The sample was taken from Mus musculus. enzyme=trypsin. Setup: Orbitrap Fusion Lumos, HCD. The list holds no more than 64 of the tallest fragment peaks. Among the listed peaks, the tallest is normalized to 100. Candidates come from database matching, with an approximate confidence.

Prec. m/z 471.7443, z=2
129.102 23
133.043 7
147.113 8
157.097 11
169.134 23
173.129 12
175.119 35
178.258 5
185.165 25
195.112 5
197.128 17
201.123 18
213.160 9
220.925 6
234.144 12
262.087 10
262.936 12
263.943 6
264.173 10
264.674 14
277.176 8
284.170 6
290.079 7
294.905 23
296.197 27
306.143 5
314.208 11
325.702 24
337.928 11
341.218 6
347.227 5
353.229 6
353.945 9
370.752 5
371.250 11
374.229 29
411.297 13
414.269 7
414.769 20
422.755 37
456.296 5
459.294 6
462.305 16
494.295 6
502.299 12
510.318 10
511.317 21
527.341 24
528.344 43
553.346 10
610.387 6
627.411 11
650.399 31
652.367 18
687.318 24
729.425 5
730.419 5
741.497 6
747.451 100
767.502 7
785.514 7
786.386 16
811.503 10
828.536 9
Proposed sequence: (carb)-IVGC(cam)SVHK (prob. 40%); or something unlisted (prob. 60%)
Observed mass: 941.474 Da
Peak assignments: {"y1": 147.11, "y2": 284.17, "y6": 687.32, "y7": 786.39, "b1": 157.10, "a1": 129.10, "immonium C(cam)": 133.04}